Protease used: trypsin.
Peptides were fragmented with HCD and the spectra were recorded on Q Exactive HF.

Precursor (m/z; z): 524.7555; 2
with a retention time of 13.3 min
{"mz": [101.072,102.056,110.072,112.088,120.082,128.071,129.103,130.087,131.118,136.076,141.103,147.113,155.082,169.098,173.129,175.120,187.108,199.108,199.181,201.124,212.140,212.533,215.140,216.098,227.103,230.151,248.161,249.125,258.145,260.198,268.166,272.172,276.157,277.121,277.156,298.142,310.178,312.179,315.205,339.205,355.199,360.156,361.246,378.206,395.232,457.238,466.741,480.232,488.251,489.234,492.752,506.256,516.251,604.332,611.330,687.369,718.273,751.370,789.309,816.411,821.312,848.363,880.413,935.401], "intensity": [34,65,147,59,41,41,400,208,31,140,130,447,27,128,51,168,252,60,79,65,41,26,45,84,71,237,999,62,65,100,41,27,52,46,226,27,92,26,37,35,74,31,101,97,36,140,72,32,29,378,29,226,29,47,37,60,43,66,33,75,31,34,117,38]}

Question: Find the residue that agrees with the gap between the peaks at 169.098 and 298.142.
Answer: A gap of 129.044 fits glutamate (E), residue mass 129.043.

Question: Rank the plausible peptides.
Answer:
1. APEM[+15.9949]TNELK, probability 99%

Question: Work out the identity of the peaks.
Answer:
* 102.056 = immonium E
* 129.103 = y1-H2O
* 130.087 = y1-NH3
* 141.103 = a2
* 147.113 = y1
* 169.098 = b2
* 260.198 = y2
* 298.142 = b3
* 457.238 = y8-CH4SO^2
* 480.232 = y8-H2O^2
* 489.234 = y8^2
* 492.752 = parent-CH4SO^2
* 604.332 = y5
* 687.369 = y6-CH4SO
* 718.273 = PEM[+15.9949]TNE internal
* 751.370 = y6
* 789.309 = b7
* 816.411 = y7-CH4SO
* 880.413 = y7

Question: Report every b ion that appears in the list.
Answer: b2, b3 and b7.

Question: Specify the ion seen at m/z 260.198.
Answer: Ion: y2. m/z: 260.198. Corresponds to the last 2 residues (LK), charge 1+.

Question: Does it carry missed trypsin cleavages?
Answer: Count: 0.

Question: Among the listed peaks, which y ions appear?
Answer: y1, y2, y5, y6, y7 and y8.